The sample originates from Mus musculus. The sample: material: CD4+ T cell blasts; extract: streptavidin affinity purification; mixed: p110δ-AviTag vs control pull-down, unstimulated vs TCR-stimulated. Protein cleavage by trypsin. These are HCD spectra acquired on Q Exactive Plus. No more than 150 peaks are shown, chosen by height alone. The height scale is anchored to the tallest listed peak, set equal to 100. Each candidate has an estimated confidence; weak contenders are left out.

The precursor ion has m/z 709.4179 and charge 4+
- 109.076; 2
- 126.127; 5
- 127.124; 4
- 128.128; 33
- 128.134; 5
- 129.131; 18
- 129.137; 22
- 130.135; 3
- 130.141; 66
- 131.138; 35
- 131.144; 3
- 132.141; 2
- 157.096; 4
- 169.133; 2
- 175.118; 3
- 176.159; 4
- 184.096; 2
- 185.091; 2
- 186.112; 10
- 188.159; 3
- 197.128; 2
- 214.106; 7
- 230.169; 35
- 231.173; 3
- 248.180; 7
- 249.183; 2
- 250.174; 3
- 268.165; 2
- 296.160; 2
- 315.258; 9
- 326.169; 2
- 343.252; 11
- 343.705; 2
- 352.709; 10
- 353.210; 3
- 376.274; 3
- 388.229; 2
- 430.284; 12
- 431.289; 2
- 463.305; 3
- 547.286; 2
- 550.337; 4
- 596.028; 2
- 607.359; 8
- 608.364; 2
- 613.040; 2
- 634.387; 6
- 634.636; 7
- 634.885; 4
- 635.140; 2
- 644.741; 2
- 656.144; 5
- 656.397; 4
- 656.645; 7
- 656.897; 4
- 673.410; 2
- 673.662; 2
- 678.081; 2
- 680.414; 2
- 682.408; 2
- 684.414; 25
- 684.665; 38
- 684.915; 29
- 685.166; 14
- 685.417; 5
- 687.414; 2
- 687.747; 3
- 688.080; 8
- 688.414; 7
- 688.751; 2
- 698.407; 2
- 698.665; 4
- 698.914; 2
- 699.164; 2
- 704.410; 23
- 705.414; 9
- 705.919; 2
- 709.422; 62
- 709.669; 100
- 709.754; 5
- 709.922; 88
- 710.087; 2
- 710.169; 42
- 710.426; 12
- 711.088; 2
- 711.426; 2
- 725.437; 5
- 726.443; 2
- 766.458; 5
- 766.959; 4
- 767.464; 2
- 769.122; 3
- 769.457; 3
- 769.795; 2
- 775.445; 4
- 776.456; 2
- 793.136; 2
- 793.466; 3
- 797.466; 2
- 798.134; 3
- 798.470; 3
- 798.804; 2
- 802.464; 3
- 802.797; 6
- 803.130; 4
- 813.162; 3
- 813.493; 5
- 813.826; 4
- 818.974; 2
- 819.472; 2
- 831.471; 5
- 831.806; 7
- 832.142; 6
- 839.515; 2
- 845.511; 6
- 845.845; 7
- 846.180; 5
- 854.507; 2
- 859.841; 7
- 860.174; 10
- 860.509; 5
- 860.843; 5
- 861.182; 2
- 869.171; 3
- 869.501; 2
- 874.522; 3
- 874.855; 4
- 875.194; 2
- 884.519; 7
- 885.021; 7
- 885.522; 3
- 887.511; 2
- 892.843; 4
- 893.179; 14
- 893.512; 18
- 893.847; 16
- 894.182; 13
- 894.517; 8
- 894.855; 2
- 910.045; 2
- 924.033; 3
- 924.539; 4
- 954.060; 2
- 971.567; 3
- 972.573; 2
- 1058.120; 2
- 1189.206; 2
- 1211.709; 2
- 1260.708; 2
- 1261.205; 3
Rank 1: (tmt)-ISPPTPK(succ)PRPPRPLPVAPGSSK(tmt)
Reliability: 0.75
Next best: none in contention
Peak identities: 376.274 is y1 +K(tmt) | 463.305 is y2 +S | 550.337 is y3 +S | 607.359 is y4 +G | 704.410 is y5 +P | 352.709 is y5^2 | 775.445 is y6 +A | 388.229 is y6^2 | 874.522 is y7 +V | 971.567 is y8 +P | 766.458 is y13^2 | 802.464 is y20^3 | 831.471 is y21^3 +S | 343.252 is b1 +(tmt)-I | 430.284 is b2 +S | 725.437 is b5 +PPT | 687.414 is b16^3 | 343.705 is y5-18^2 | 884.519 is y15-17^2 | 818.974 is b12-17^2 | 924.033 is b14-17^2 | 315.258 is a1 | 709.422 is prec^4 | 268.165 is internal-PVA | 296.160 is internal-PPT | 230.169 is whole tag | 126.127 is reporter | 127.124 is reporter | 128.128 is reporter | 128.134 is reporter | 129.131 is reporter | 129.137 is reporter | 130.135 is reporter | 130.141 is reporter | 131.138 is reporter | 131.144 is reporter | 132.141 is reporter M+1 | 231.173 is whole tag M+1 | 353.210 is y5^2 M+1 | 431.289 is b2 M+1 | 608.364 is y4 M+1 | 687.747 is b16^3 M+1 | 705.414 is y5 M+1 | 709.669 is prec^4 M+1 | 709.922 is prec^4 M+2 | 710.169 is prec^4 M+3 | 726.443 is b5 M+1 | 766.959 is y13^2 M+1 | 767.464 is y13^2 M+2 | 802.797 is y20^3 M+1 | 803.130 is y20^3 M+2 | 819.472 is b12-17^2 M+1 | 831.806 is y21^3 M+1 | 832.142 is y21^3 M+2 | 885.021 is y15-17^2 M+1 | 885.522 is y15-17^2 M+2 | 924.539 is b14-17^2 M+1 | 972.573 is y8 M+1